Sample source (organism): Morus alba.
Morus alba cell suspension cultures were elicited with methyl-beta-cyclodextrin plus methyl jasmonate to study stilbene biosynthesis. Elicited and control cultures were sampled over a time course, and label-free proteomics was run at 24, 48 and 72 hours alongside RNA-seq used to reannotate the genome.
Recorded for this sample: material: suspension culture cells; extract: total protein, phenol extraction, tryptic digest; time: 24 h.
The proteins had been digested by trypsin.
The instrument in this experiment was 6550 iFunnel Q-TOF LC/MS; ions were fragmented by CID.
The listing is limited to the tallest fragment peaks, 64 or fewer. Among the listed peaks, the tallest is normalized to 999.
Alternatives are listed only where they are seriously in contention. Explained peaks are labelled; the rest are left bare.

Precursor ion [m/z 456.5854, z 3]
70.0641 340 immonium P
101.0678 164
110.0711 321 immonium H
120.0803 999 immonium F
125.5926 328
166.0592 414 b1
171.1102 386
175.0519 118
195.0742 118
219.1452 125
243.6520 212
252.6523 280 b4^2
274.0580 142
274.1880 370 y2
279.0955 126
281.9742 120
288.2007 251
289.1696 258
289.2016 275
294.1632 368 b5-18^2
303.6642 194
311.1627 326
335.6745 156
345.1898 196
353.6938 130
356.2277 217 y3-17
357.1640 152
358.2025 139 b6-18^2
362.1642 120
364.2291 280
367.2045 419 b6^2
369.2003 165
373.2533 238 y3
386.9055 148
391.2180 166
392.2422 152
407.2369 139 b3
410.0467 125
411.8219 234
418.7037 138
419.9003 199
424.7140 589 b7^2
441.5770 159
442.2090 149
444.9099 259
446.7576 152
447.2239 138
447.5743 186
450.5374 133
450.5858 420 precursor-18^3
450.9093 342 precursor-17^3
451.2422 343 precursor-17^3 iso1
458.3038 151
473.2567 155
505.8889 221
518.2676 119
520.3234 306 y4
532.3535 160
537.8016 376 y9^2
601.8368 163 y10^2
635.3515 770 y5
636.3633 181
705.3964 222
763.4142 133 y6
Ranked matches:
  (fo)-HKIPTQDFVVR, probable
Mods: formylation on the N-terminus
Molecular formula: C62H98N18O17
Calculated monoisotopic mass: 1366.7357 Da
Backbone bonds with an ion: 9 of 10
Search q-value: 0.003
Protein match: Aspartyl aminopeptidase (L484_002684, W9S8L4)
Position in protein: 430-440
Neutral mass: 1366.734 Da